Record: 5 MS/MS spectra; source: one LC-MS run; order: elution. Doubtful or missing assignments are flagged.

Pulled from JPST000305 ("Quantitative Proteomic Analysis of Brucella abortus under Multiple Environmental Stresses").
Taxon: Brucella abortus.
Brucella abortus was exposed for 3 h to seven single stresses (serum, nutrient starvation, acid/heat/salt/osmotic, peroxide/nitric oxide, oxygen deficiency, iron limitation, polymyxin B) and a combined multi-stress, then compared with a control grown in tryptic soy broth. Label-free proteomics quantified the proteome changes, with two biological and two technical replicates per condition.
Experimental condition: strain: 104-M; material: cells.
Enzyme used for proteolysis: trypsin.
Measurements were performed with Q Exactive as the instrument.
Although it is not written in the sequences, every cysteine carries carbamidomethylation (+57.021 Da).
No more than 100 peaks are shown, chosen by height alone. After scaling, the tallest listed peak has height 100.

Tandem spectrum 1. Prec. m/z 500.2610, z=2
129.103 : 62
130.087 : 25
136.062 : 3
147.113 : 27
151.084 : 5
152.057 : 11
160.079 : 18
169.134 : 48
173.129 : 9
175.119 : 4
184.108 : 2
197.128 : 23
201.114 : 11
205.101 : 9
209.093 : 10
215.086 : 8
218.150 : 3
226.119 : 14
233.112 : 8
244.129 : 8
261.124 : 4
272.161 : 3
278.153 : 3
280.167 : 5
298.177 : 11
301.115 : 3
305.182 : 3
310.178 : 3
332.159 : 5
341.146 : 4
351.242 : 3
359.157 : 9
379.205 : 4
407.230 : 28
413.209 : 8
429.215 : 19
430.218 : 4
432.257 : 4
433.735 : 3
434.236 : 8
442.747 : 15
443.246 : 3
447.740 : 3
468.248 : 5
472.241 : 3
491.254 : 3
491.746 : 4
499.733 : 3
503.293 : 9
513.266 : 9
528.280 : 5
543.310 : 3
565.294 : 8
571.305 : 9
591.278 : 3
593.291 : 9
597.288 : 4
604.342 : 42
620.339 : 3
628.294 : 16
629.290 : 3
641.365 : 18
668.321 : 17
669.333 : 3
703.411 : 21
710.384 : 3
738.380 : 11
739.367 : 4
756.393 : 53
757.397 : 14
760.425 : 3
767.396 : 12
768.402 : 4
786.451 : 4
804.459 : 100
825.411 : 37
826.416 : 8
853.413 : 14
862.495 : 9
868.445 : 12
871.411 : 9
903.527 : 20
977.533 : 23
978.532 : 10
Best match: no confident match

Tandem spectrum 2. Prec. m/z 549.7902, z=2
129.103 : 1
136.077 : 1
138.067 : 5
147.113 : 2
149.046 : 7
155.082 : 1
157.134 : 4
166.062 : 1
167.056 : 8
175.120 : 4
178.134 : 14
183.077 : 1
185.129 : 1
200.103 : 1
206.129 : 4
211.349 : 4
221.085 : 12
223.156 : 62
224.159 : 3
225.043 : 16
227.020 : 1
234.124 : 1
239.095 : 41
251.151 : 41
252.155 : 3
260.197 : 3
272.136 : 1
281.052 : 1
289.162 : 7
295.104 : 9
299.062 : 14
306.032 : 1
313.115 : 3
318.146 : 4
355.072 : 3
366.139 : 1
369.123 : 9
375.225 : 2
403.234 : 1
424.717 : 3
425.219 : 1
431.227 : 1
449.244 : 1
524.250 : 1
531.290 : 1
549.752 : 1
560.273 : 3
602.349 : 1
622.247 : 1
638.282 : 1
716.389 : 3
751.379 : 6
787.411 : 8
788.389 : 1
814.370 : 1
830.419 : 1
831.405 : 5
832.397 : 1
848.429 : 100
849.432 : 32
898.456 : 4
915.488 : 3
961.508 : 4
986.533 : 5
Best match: HLPGYLENR (99%)
Assignments:
y1 175.120
y2 289.162
y4 531.290
y6 751.379
y7 848.429
y7²⁺ 424.717
y8 961.508
b2 251.151
y2-NH3 272.136
y7-H2O 830.419
y7-NH3 831.405
a2 223.156
internal-PG 155.082
internal-PGY 318.146
internal-LPGY 431.227
internal-PGYLE 560.273
imm(Y) 136.077
a2 M+1 224.159
b2 M+1 252.155
y7²⁺ M+1 425.219
y7 M+1 849.432

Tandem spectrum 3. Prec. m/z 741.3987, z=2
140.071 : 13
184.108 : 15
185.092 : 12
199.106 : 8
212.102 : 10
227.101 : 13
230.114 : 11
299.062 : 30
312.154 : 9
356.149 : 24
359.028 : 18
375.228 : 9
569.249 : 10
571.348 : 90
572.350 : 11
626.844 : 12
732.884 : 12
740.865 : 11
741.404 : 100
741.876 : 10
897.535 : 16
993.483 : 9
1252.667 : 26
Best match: QTPEEGVGIPVDLK (85%) / another sequence or form (15%)
Assignments:
y3 375.228
y5 571.348
y9 897.535
y12 1252.667
y12²⁺ 626.844
b2 230.114
b2-H2O 212.102
p-NH3²⁺ 732.884
internal-PE 227.101
internal-PVD 312.154
y5 M+1 572.350

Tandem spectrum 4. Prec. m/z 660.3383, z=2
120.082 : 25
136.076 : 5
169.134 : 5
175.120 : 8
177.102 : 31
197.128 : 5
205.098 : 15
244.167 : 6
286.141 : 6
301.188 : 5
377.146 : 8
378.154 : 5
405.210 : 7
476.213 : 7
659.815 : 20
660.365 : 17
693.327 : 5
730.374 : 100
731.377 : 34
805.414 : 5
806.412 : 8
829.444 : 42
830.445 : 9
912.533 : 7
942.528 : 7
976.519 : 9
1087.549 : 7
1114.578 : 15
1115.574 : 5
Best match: GFGDIVPLDTER at M+1 (99%)
Assignments:
y1 175.120
y3 405.210
y6 730.374
y7 829.444
y8 942.528
y10 1114.578
b2 205.098
b4 377.146
a2 177.102
internal-VP-CO 169.134
internal-VP 197.128
internal-GDI 286.141
imm(F) 120.082
y6 M+1 731.377
y7 M+1 830.445
y10 M+1 1115.574

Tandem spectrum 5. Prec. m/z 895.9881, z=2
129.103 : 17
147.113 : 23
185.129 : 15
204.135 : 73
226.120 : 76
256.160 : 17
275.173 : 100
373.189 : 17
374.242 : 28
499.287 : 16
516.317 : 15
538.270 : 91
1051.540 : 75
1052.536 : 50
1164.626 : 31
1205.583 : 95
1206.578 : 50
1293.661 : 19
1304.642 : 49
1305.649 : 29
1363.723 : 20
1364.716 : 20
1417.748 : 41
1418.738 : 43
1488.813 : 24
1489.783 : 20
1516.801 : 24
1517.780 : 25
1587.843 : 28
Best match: ALTAAAQIGGDVDVLVAGK, carrying a sodium ion in place of a proton (+21.982 Da) at an undetermined site (90%)
Assignments:
y1 147.113
y2 204.135
y3 275.173
y4 374.242
y11 1051.540
y12 1164.626
y14 1363.723
b2 185.129
b6 499.287
b13 1205.583
b14 1304.642
b15 1417.748
b16 1516.801
b17 1587.843
y1-H2O 129.103
a16 1488.813
y11 M+1 1052.536
b13 M+1 1206.578
b14 M+1 1305.649
y14 M+1 1364.716